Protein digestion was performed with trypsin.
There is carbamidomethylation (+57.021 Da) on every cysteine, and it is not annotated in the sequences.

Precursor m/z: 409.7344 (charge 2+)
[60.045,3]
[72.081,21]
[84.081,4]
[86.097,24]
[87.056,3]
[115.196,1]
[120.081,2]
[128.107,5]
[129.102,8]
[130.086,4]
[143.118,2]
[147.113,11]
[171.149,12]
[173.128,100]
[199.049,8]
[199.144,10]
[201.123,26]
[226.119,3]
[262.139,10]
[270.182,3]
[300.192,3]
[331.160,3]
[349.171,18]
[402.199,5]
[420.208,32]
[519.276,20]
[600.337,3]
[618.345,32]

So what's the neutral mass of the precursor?
817.454 Da, the result of (m/z minus 1.00728) times 2.

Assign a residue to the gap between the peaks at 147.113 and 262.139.
The observed gap, 115.026, agrees with the residue mass of aspartate (D), 115.027.

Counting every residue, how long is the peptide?
Peptide length = 8 residues.

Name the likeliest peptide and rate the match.
SIVVASDK, probability 99%

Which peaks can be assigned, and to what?
147.113: y1 | 262.139: y2 | 349.171: y3 | 420.208: y4 | 519.276: y5 | 618.345: y6 | 201.123: b2 | 300.192: b3 | 129.102: y1-H2O | 130.086: y1-NH3 | 331.160: y3-H2O | 402.199: y4-H2O | 600.337: y6-H2O | 60.045: a1 | 173.128: a2 | 171.149: int. VV-CO | 199.144: int. VV | 270.182: int. VVA | 72.081: imm(V) | 84.081: imm(K-NH3) | 86.097: imm(L/I)

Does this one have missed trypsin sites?
No, none.

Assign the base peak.
The peak at m/z 173.128 is assigned to a2, which represents the first 2 residues (SI), charge 1+, minus CO.